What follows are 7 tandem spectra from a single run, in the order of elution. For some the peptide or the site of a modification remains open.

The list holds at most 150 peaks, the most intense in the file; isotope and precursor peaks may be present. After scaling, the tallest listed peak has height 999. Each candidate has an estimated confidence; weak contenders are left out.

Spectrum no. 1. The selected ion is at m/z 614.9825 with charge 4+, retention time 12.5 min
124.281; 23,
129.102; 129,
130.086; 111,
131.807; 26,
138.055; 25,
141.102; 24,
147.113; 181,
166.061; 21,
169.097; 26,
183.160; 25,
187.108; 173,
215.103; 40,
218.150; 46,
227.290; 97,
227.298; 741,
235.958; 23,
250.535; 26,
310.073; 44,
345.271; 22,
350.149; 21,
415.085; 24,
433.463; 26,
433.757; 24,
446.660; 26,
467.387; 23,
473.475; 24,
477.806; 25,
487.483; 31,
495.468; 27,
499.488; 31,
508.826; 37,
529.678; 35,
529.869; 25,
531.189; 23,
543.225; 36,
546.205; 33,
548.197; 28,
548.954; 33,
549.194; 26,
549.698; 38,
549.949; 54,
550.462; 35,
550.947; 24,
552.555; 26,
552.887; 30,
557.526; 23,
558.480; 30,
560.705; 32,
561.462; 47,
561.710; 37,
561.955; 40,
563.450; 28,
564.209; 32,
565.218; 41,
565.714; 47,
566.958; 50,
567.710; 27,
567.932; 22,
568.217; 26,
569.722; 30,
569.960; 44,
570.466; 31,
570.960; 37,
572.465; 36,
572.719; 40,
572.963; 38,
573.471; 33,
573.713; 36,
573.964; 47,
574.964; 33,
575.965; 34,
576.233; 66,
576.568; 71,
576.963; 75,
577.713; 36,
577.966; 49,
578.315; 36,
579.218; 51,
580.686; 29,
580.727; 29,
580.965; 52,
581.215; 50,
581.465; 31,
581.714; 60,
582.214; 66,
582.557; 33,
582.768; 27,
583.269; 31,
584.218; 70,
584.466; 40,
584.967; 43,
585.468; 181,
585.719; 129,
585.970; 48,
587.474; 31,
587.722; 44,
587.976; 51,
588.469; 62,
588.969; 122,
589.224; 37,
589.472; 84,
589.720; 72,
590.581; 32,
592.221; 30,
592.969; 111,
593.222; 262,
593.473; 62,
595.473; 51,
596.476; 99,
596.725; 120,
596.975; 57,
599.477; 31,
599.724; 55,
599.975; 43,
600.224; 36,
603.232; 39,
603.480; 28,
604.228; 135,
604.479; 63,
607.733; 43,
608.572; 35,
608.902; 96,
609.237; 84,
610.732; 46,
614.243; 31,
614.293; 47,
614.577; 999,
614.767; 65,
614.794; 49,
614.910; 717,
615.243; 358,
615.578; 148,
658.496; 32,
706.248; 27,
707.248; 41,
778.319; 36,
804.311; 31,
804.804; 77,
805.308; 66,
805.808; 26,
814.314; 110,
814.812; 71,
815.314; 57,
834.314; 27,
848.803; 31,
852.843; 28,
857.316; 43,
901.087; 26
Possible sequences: no confident match

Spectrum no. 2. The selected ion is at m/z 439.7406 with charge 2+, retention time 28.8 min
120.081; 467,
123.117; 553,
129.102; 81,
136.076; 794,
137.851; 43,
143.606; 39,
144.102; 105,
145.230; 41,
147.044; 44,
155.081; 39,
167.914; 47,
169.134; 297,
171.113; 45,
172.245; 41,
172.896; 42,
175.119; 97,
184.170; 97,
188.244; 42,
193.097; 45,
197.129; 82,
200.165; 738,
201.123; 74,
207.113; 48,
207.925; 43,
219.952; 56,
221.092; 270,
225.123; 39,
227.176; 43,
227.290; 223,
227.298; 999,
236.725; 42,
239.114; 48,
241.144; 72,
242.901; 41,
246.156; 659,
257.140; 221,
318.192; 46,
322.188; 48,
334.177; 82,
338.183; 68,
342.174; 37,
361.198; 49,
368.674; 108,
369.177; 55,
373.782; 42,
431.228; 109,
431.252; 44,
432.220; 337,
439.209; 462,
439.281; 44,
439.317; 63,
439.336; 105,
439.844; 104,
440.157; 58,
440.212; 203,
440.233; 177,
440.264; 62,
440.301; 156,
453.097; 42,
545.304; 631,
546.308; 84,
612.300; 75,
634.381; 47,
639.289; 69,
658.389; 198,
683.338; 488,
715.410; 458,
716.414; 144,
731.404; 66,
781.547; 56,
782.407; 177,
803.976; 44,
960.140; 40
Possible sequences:
#1 YGILADAR	very strong
Explained intensity: 33%; Protein's organism: Homo sapiens
Matched peaks: 136.08: imm Y | 175.12: y1 | 193.10: a2 | 221.09: b2 | 246.16: y2 | 334.18: b3 | 431.23: parent-NH3^2 | 432.22: y4 | 545.30: y5 | 546.31: y5+i | 658.39: y6 | 715.41: y7 | 716.41: y7+i

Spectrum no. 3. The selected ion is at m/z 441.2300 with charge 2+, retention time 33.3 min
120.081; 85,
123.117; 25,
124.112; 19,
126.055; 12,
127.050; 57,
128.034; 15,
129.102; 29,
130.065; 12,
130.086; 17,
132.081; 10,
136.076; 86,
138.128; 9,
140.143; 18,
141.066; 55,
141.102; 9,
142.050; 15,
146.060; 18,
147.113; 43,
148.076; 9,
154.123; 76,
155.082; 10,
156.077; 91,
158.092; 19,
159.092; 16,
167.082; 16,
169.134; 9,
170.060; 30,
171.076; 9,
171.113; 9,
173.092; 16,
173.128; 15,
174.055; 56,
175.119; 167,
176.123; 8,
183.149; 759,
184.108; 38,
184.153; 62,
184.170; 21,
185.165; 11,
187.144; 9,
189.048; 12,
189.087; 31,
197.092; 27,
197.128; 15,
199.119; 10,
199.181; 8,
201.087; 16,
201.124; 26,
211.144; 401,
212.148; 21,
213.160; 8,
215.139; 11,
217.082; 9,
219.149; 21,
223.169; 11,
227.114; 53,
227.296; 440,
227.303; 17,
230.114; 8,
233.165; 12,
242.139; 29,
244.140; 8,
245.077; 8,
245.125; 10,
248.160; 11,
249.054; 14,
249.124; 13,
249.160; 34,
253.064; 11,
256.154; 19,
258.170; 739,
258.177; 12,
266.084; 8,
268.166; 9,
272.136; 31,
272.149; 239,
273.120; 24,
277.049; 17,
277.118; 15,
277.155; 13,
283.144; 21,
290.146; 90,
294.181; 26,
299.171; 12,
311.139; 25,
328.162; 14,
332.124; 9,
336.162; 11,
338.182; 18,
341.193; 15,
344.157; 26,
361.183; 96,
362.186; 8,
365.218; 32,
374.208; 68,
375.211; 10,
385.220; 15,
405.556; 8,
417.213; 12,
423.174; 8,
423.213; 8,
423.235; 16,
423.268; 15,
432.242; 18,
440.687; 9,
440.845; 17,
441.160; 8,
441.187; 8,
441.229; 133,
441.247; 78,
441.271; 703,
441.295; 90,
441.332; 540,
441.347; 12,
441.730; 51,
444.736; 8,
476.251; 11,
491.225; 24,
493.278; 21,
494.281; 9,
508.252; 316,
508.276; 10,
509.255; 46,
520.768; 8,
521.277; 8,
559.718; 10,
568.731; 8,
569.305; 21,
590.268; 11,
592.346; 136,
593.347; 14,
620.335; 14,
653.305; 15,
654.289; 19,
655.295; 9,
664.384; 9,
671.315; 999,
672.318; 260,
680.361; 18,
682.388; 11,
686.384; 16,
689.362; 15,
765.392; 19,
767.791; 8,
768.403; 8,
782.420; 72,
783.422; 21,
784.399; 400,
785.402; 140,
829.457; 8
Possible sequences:
#1 PLYFADR	strong
Explained intensity: 48%
Matched peaks: 120.08: imm F | 136.08: imm Y | 158.09: y1-NH3 | 175.12: y1 | 176.12: y1+i | 183.15: a2 | 184.15: a2+i | 211.14: b2 | 212.15: b2+i | 249.16: int LY-CO | 272.14: y2-H2O | 273.12: y2-NH3 | 277.16: int LY | 283.14: int YF-CO | 290.15: y2 | 311.14: int YF | 336.16: y5^2 | 344.16: y3-NH3 | 361.18: y3 | 362.19: y3+i | 374.21: b3 | 375.21: b3+i | 441.23: parent^2 | 491.23: y4-NH3 | 493.28: a4 | 494.28: a4+i | 508.25: y4 | 509.26: y4+i | 521.28: b4 | 653.31: y5-H2O | 654.29: y5-NH3 | 655.30: y5-NH3+i | 671.32: y5 | 672.32: y5+i | 784.40: y6 | 785.40: y6+i

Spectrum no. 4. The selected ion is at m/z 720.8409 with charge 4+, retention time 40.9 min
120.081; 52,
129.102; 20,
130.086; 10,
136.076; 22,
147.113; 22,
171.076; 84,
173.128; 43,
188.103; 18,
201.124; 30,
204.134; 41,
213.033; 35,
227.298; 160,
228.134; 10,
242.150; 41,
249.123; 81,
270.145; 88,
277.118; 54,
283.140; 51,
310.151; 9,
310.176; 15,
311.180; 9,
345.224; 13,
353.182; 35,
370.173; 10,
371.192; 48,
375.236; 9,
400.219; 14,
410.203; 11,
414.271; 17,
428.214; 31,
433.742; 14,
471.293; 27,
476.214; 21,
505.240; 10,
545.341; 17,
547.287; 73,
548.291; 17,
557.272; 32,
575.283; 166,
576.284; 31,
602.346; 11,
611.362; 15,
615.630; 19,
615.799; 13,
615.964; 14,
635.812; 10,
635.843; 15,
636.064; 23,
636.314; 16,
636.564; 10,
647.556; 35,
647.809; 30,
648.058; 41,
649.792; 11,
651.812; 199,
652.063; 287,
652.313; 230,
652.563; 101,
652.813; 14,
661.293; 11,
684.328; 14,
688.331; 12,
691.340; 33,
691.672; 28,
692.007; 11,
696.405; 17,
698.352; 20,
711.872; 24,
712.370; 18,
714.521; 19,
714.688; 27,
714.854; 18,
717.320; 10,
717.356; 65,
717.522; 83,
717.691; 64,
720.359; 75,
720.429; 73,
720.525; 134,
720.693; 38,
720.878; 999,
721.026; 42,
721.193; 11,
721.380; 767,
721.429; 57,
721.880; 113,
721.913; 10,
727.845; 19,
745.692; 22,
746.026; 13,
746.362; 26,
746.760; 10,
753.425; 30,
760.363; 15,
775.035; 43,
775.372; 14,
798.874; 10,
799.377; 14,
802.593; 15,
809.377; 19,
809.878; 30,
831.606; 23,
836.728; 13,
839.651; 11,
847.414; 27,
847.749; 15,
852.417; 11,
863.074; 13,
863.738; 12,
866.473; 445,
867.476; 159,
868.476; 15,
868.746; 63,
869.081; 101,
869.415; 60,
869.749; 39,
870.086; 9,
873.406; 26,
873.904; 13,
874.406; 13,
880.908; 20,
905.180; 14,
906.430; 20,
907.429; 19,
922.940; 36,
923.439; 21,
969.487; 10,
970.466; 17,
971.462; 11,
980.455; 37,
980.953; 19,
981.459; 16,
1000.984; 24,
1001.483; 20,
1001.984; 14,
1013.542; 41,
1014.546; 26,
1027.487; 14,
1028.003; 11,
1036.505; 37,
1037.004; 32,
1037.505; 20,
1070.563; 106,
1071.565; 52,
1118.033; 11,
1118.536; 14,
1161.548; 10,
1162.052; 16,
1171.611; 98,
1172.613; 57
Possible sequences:
#1 FEPGQSYAGVVQYSHSQM[+15.9949]QEHVSLR	strong
Explained intensity: 25%; Protein's organism: Homo sapiens
Matched peaks: 120.08: imm F | 136.08: imm Y | 249.12: a2 | 277.12: b2 | 375.24: y3 | 611.36: y5 | 615.63: y15^3 | 615.80: y10^2 | 615.96: y15^3+i | 651.81: y23^4 | 652.06: y23^4+i | 652.31: y23^4+2i | 652.56: y23^4+3i | 684.33: y11^2 | 691.34: y18^3 | 691.67: y18^3+i | 692.01: y18^3+2i | 727.85: y12^2 | 745.69: y19^3 | 746.03: y19^3+i | 746.36: y19^3+2i | 809.38: y13^2 | 809.88: y13^2+i | 868.75: y23^3 | 869.08: y23^3+i | 869.42: y23^3+2i | 869.75: y23^3+3i | 873.41: y14^2 | 873.90: y14^2+i | 874.41: y14^2+2i | 922.94: y15^2 | 923.44: y15^2+i | 1000.98: y17^2 | 1001.48: y17^2+i | 1001.98: y17^2+2i | 1036.51: y18^2 | 1037.00: y18^2+i | 1037.51: y18^2+2i | 1118.03: y19^2 | 1118.54: y19^2+i | 1161.55: y20^2 | 1162.05: y20^2+i

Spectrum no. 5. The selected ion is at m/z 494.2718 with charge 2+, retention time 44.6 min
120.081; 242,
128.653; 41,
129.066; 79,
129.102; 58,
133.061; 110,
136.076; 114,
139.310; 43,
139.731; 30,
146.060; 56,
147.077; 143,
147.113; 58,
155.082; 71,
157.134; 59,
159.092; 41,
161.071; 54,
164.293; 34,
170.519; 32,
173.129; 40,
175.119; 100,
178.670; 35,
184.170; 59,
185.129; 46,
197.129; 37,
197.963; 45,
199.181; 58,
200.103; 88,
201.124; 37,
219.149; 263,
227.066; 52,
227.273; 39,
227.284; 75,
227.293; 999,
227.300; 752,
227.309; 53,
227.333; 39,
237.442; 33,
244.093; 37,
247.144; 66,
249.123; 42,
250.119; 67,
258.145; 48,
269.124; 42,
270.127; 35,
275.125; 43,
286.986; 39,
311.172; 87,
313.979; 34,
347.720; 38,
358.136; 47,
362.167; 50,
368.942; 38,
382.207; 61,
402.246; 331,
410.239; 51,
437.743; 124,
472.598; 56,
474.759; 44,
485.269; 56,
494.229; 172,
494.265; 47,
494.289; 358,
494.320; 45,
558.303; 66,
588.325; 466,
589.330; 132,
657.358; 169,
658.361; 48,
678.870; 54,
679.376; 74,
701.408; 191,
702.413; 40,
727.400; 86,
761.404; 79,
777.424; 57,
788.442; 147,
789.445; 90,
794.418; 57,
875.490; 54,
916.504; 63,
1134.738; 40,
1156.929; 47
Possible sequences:
#1 AGASLWGGLR	very strong
Explained intensity: 24%; Protein's organism: Homo sapiens
Matched peaks: 129.07: b2 | 159.09: imm W | 175.12: y1 | 200.10: b3 | 269.12: b4-H2O | 382.21: b5-H2O | 402.25: y4 | 485.27: parent-H2O^2 | 588.33: y5 | 589.33: y5+i | 701.41: y6 | 702.41: y6+i | 788.44: y7 | 789.45: y7+i | 916.50: y9

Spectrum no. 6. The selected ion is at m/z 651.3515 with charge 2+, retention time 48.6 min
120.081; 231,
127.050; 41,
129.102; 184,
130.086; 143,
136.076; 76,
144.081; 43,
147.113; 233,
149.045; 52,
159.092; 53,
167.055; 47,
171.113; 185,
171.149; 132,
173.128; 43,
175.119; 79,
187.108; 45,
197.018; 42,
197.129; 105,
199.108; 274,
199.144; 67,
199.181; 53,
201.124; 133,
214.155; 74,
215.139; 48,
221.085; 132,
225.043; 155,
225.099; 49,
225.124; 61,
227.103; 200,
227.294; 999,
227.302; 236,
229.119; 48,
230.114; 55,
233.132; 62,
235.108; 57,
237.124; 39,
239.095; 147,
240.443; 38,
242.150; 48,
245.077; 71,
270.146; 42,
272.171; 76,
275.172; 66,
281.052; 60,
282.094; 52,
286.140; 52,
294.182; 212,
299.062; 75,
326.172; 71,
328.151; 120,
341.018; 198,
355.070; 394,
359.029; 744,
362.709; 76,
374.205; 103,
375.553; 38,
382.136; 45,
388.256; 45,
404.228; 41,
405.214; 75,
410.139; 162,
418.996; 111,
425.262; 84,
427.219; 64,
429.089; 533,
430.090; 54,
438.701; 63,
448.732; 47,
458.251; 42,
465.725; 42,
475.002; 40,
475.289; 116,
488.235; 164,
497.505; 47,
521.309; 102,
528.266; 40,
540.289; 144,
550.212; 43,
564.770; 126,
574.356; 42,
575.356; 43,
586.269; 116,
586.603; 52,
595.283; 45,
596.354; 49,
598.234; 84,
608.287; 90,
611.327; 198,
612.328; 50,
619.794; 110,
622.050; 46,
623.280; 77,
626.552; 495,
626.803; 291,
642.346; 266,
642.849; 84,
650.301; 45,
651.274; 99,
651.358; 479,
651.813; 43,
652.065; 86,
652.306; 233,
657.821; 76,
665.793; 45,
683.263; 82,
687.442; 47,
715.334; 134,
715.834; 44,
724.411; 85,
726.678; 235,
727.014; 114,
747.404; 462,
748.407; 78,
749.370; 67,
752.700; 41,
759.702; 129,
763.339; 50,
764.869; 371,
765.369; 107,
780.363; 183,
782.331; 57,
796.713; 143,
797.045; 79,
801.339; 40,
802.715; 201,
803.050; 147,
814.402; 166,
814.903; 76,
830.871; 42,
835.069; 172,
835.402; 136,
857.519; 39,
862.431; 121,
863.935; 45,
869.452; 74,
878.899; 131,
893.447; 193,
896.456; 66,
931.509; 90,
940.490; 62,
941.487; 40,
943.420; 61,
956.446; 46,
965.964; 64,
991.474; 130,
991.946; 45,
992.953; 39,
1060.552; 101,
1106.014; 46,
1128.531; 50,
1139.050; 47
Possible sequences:
#1 QLEDELVSLQK	strong
Explained intensity: 10%; Protein's organism: Homo sapiens
Matched peaks: 129.10: y1-H2O | 130.09: y1-NH3 | 147.11: y1 | 214.16: a2 | 225.12: b2-NH3 | 242.15: b2 | 275.17: y2 | 388.26: y3 | 475.29: y4 | 574.36: y5 | 598.23: b5-NH3 | 642.35: parent-H2O^2 | 642.85: parent-H2O^2+i | 687.44: y6 | 931.51: y8 | 1060.55: y9

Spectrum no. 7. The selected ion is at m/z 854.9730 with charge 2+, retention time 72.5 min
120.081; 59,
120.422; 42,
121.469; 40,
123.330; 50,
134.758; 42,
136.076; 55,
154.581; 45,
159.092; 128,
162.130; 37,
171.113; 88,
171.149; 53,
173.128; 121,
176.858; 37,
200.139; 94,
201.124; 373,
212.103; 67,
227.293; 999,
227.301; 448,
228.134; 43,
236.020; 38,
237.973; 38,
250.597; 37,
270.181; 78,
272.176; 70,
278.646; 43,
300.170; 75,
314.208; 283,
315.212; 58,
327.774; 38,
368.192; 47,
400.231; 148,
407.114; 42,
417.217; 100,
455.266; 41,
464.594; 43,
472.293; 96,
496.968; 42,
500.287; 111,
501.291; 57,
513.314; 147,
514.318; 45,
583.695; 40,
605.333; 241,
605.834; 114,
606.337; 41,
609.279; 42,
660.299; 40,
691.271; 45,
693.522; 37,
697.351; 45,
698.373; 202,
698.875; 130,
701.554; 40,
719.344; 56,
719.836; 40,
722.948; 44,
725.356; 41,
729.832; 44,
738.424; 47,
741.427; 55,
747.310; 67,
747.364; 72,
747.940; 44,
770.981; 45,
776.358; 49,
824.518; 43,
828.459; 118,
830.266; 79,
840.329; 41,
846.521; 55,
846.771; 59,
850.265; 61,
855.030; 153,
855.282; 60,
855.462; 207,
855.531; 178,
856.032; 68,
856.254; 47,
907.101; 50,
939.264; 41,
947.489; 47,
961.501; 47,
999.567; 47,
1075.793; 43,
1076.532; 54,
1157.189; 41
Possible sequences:
#1 TVLWPNGLSLDIPAGR	strong
Explained intensity: 32%; Protein's organism: Homo sapiens
Matched peaks: 159.09: imm W | 173.13: a2 | 201.12: b2 | 314.21: b3 | 315.21: b3+i | 400.23: y4 | 472.29: a4 | 500.29: b4 | 501.29: b4+i | 513.31: y5 | 514.32: y5+i | 605.33: y12^2 | 605.83: y12^2+i | 606.34: y12^2+2i | 698.37: y13^2 | 698.88: y13^2+i | 741.43: y7 | 828.46: y8

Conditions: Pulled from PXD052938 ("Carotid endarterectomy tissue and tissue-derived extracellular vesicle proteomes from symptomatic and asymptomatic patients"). The analysed material came from Homo sapiens. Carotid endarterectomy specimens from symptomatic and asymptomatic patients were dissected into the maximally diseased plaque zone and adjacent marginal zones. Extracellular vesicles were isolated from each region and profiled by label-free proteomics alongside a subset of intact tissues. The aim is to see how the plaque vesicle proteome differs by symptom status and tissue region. Protease used: trypsin. Acquired on Orbitrap Exploris 480 with HCD.